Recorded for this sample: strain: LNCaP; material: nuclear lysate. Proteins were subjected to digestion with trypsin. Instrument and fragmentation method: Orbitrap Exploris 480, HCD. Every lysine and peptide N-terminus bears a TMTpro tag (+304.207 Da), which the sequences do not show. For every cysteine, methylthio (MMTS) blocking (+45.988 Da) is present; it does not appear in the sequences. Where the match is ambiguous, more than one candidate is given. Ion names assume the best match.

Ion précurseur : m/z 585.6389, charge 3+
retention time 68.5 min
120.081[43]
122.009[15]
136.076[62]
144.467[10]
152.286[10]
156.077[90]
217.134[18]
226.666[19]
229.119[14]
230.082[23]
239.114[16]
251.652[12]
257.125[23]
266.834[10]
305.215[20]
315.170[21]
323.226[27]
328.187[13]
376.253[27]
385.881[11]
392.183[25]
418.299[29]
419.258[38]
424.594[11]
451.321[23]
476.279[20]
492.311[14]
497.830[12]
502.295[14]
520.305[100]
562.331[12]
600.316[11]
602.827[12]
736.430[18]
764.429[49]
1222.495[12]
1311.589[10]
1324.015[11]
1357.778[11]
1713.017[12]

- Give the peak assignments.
  120.081 = imm F, 136.076 = imm Y, 156.077 = y1, 229.119 = internal DL, 239.114 = y2-H2O, 257.125 = y2, 305.215 = intact tag, 328.187 = internal DLV, 392.183 = internal LYD, 419.258 = b1, 492.311 = a2, 502.295 = b2-H2O, 520.305 = b2, 600.316 = y5, 736.430 = a4, 764.429 = b4

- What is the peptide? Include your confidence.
  NTPFLYDLVMTH (0.99)